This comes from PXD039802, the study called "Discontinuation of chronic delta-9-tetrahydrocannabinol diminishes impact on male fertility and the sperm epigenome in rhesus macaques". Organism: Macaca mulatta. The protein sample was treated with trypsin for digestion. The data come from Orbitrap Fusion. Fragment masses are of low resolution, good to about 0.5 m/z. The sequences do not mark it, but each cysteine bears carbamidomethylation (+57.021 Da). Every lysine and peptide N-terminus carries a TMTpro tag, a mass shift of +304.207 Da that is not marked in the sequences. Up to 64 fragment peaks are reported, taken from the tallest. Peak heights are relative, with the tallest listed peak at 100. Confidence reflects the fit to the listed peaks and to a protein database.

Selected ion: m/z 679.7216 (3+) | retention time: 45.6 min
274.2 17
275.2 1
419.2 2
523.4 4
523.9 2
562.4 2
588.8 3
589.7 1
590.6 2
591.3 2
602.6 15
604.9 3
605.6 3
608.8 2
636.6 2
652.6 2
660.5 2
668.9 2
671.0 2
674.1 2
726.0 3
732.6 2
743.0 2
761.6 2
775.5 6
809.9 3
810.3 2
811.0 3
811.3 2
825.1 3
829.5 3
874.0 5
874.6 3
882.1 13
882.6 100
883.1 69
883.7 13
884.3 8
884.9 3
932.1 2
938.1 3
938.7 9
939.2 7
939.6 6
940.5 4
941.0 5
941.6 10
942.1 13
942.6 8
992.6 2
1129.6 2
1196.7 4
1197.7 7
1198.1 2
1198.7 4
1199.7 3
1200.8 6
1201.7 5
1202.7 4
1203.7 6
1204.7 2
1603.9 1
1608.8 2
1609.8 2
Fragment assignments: 274.2: y2 +VR; 829.5: y7; 992.6: y8 +Y; 1129.6: y9 +H; 809.9: y11++ +KG; 419.2: b1 +N; 523.4: b4++ +KGH; 604.9: b5++ +Y; 668.9: b6++ +Q; 726.0: b7++ +N; 775.5: b8++ +V; 825.1: b9++ +V; 882.6: b10++ +D
Suggested sequence: NKGHYQNVVDVR [0.99]
Mods: only the fixed ones | Formula: C77[13C]14H147N23[15N]4O25 | Calculated mass: 2036.1413 Da | Mass error: +0.8 ppm | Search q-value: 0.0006 | Neutral mass: 2036.143 Da | Residues the ladder does not order: K2-G3, V11-R12